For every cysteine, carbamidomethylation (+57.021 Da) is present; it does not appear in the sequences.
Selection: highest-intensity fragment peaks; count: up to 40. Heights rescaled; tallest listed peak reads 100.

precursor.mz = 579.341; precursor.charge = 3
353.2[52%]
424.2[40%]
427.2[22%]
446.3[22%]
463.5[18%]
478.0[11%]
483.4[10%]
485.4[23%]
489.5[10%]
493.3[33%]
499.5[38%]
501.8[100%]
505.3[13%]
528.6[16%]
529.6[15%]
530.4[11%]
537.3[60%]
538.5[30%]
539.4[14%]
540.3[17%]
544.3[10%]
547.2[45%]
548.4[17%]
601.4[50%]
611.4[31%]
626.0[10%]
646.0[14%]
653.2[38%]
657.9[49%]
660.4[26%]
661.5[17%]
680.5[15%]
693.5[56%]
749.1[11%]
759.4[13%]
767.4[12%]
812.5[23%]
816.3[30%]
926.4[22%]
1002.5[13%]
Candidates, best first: {"LHAGTTVSPLVLTSALR": "high, 90%"}
Chemical formula: C77H134N22O23; Calculated monoisotopic mass: 1734.9992 Da; Bond coverage: 6 of 16; Species: Trypanosoma cruzi
Fragment assignments:
- y4, 446.3
- y5, 547.2
- y6, 660.4
- y7, 759.4
- y9^2+, 485.4
- y16^2+, 812.5
- b8, 767.4
- b10^2+, 489.5
- b13^2+, 646.0
- b7 or b14-H2O^2+, 680.5
- y5 iso1, 548.4

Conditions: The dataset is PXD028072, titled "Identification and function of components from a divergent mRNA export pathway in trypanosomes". Taxon: Trypanosoma cruzi Dm28c. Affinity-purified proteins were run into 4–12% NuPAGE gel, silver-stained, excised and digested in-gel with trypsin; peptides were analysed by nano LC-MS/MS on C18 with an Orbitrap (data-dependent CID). Sample conditions: strain: Dm28c; treatment: pull-down bait TcSub2. Digestion: trypsin. MS used: LTQ Orbitrap XL ETD. Fragments were measured at unit resolution, so match them within 0.5 m/z.